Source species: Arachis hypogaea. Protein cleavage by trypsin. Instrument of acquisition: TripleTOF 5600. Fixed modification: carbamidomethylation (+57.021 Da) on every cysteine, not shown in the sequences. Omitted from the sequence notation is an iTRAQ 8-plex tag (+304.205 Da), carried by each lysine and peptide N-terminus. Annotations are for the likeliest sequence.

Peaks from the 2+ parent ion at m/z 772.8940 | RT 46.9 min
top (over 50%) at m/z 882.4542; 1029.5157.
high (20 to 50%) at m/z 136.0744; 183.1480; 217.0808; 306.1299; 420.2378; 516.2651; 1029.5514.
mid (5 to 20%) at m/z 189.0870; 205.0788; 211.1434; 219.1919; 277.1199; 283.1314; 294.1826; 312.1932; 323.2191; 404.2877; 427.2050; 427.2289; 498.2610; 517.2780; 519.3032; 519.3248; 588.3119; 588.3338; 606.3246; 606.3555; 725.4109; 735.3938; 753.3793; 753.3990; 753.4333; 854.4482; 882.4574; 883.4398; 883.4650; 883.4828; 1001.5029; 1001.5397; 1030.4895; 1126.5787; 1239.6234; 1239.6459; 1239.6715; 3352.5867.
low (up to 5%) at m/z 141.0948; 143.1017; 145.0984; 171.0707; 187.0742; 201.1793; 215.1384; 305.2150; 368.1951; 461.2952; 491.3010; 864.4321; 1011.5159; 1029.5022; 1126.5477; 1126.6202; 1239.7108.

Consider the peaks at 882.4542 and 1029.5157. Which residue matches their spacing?
The gap amounts to 147.0615; the matching residue is phenylalanine (F) at residue mass 147.0684.

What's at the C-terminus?
Alanine, i.e. A.

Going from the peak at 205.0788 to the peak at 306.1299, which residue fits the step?
The residue matching the gap of 101.0511 is threonine (T), residue mass 101.0477.

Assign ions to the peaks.
- 205.0788: y(2) +DA
- 306.1299: y(3) +T
- 516.2651: y(5) +PI
- 420.2378: b(1) +D
- 519.3032: b(2) +V
- 753.3990: b(4) +SF
- 882.4542: b(5) +E
- 1029.5157: b(6) +F
- 1126.5787: b(7) +P
- 1239.6459: b(8) +I
- 187.0742: y(2)-H2O
- 498.2610: y(5)-H2O
- 588.3338: b(3)-H2O
- 735.3938: b(4)-H2O
- 864.4321: b(5)-H2O
- 1011.5159: b(6)-H2O
- 725.4109: a(4)
- 854.4482: a(5)
- 183.1480: internal PI-CO
- 189.0870: internal TD-CO
- 211.1434: internal PI
- 215.1384: internal IT
- 217.0808: internal TD
- 294.1826: internal PIT-H2O
- 312.1932: internal PIT
- 883.4650: b(5) iso1

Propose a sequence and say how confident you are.
DVSFEFPITDA
Confidence in the match: near certain

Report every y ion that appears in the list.
y2, y3 and y5.

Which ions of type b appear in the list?
b1, b2, b4, b5, b6, b7 and b8.

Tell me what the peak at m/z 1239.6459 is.
The peak at m/z 1239.6459 is assigned to b(8), which represents the first 8 residues (DVSFEFPI), charge 1+.